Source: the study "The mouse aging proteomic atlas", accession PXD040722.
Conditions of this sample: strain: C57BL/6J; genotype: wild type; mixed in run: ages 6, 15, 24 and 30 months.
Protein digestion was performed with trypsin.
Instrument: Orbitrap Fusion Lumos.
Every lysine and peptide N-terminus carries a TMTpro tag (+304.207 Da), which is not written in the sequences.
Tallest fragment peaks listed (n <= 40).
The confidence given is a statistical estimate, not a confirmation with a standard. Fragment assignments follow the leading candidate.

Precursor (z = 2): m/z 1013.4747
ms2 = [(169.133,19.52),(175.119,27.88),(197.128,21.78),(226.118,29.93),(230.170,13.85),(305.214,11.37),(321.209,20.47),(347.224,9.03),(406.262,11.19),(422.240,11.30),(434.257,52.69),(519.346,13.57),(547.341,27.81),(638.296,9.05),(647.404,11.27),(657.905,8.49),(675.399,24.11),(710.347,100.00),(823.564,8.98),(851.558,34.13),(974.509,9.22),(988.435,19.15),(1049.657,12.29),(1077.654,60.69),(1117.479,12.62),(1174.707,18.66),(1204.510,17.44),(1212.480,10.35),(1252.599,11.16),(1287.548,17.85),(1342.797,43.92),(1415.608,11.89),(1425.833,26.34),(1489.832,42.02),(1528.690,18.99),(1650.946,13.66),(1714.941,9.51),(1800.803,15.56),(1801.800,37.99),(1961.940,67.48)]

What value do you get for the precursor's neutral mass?
Neutral mass: 2024.935 Da; formula: (m/z − 1.00728) × 2.

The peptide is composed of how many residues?
Residues: 14.

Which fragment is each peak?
{"175.119": "y1", "710.347": "y6", "988.435": "y8", "1117.479": "y9", "1204.510": "y10", "434.257": "b1", "547.341": "b2", "675.399": "b3", "1287.548": "y11-CH4SO", "1415.608": "y12-CH4SO", "1528.690": "y13-CH4SO", "974.509": "b6-CH4SO", "1252.599": "b8-CH4SO", "406.262": "a1", "519.346": "a2", "647.404": "a3", "305.214": "tag ion"}

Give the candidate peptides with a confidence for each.
1. EIQM(+15.99)SEYDAATYER - 99%

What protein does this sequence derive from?
von Willebrand factor A domain-containing protein 8 (Vwa8, Q8CC88), residues 1629 to 1642.

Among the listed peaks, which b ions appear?
b1, b2 and b3.

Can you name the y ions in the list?
y1, y6, y8, y9 and y10.